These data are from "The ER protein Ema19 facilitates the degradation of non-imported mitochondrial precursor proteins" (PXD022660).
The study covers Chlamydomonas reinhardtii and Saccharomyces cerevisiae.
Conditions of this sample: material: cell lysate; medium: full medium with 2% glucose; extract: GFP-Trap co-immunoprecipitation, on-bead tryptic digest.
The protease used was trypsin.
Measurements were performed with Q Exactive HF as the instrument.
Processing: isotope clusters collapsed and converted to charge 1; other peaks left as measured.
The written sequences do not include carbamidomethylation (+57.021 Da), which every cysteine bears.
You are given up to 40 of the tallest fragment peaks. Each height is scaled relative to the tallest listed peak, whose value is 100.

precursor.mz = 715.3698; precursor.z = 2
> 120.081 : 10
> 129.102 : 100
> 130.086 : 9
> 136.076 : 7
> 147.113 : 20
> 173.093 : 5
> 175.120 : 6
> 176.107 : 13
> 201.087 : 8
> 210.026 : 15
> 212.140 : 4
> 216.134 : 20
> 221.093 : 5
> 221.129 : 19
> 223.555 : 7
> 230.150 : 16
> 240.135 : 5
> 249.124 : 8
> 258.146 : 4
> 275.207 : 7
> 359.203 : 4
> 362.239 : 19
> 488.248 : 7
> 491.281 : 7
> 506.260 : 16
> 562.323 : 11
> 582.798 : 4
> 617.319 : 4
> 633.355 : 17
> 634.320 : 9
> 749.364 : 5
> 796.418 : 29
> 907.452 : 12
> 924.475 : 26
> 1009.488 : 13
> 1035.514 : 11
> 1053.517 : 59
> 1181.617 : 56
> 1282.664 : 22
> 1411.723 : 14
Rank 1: FTKEQYAAESKK, 0.99
Elemental formula: C64H100N16O21; Calculated mass: 1428.7249 Da; Precursor mass error: +0.1 ppm; Explained intensity: 87%; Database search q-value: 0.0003; Organism: Saccharomyces cerevisiae; Neutral mass: 1428.725 Da
Labelled peaks: 147.11 y1, 275.21 y2, 362.24 y3, 491.28 y4, 562.32 y5, 633.36 y6, 796.42 y7, 924.48 y8, 1053.52 y9, 1181.62 y10, 1282.66 y11, 249.12 b2, 506.26 b4, 634.32 b5, 129.10 y1-18, 130.09 y1-17, 907.45 y8-17, 1035.51 y9-18, 582.80 y10-17^2, 359.20 b3-18, 488.25 b4-18, 221.13 a2, 173.09 AE-28 internal, 201.09 AE internal, 212.14 TK-18 internal, 216.13 SK internal, 230.15 TK internal, 240.14 KE-18 internal, 258.15 KE internal, 120.08 F immonium, 136.08 Y immonium